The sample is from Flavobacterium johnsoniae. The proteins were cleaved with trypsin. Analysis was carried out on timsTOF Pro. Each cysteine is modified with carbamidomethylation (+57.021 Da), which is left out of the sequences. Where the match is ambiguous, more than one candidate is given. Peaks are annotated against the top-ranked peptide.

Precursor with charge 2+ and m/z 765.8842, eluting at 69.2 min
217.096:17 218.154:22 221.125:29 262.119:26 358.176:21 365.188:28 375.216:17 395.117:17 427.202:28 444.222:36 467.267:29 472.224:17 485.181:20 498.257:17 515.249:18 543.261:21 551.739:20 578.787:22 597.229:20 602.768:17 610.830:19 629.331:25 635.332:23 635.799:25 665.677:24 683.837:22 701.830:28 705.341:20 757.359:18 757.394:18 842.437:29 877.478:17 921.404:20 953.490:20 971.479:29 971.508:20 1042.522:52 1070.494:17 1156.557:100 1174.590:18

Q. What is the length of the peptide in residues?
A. 13 amino acid residues.

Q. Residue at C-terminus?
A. Lysine (K)

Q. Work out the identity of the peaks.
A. y2 +AK = 218.154, y5 +YTF = 629.331, y7 +NV = 842.437, y8 +E = 971.479, y9 +A = 1042.522, y10 +N = 1156.557, y10++ = 578.787, y11++ +L = 635.332, b2 +FN = 262.119, y8-H2O = 953.490, y12-NH3++ = 683.837, b3-NH3 = 358.176, b4-NH3 = 472.224, b5-NH3 = 543.261, p-NH3++ = 757.359

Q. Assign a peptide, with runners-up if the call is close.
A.
#1 FNLNAENVYTFAK (confidence 0.99)

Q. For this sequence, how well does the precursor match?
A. Calculated m/z: 765.8830; error: +1.6 ppm.

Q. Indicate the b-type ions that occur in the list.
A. b2.

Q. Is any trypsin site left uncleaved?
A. No missed sites.